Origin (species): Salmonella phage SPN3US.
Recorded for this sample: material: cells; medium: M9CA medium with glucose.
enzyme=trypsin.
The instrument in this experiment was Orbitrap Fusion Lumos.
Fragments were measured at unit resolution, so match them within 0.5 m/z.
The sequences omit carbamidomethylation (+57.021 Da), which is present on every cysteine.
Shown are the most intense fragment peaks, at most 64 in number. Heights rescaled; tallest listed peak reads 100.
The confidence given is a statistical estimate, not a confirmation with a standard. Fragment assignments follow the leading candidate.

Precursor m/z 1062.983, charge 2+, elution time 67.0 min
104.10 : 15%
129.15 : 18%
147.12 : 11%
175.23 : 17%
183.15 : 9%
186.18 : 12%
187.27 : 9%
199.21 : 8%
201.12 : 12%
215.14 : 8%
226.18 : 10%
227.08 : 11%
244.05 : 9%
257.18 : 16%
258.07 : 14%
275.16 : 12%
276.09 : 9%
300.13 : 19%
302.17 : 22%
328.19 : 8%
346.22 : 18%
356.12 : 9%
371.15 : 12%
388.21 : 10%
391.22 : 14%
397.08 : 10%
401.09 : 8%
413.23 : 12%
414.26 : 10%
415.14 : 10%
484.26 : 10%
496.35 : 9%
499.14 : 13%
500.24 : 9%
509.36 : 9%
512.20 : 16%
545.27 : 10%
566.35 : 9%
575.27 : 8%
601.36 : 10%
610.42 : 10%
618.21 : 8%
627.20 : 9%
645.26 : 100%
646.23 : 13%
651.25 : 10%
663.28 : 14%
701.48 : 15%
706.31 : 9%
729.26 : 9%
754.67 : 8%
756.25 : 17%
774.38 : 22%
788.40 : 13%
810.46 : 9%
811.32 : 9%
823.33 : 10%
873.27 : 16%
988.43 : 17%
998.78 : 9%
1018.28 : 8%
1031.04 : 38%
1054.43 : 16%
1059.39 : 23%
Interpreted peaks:
147.12	y1
275.16	y2
346.22	y3
645.26	y6
774.38	y7
873.27	y8
988.43	y9
1059.39	y10
302.17	b3
415.14	b4
257.18	y2-H2O
328.19	y3-H2O
512.20	b5-NH3
788.40	b7-NH3
104.10	Imm-M
646.23	y6 M+1
Likeliest peptide: IGMLNEM[Oxidation]NFADVEPSDAQK (confidence 0.95) / IGM[Oxidation]LNEMNFADVEPSDAQK (confidence 0.05)
The peaks do not settle the modification site.
Mods: oxidation on M7
Chemical formula: C89H141N23O33S2
Protein match: Uncharacterized protein (SPN3US_0109, G5DEK2)
Protein positions: 65-83
Taxon: Salmonella phage
Order not shown by the fragments: I1-M3, N5-F9, P14-D16